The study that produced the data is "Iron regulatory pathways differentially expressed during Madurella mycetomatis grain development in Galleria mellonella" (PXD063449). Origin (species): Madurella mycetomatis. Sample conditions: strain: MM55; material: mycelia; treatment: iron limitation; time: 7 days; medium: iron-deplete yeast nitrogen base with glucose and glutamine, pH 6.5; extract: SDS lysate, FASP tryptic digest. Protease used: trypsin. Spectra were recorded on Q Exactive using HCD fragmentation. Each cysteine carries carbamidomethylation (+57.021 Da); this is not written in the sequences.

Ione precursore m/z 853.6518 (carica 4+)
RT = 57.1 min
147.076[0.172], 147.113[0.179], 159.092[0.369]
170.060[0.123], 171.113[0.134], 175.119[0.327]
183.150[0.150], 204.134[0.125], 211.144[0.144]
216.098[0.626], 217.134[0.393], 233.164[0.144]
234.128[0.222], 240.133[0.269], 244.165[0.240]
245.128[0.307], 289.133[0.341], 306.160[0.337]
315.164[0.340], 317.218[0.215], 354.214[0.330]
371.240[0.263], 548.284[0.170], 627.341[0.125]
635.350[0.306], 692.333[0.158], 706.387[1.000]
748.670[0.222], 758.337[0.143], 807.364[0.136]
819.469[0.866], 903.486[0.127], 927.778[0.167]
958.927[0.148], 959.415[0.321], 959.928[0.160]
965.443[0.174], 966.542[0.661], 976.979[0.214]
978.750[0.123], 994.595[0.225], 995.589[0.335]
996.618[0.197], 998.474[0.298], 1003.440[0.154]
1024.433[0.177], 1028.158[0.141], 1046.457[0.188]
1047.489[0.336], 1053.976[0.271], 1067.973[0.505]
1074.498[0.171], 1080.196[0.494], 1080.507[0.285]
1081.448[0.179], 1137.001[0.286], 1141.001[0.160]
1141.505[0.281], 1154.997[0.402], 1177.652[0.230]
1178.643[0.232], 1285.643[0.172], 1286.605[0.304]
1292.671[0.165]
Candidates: {"SSPFVDETTRQPDEDRDDAFHFIAYTPVR": "high, 90%"}
Modified residues: none
Error: -0.7 ppm
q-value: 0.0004
Source protein: Ubiquitin carboxyl-terminal hydrolase (MMYC01_204774, A0A175W555)
Neutral mass: 3410.578 Da
Order taken from the database: S1-P3, D6-F20, Y25-T26, P27-V28
Annotated peaks: 175.119 is y1 | 371.240 is y3 | 635.350 is y5 | 706.387 is y6 | 819.469 is y7 | 966.542 is y8 | 965.443 is y24(3+) | 998.474 is y25(3+) | 1047.489 is y26(3+) | 1154.997 is b20(2+) | 354.214 is y3-NH3 | 147.076 is a2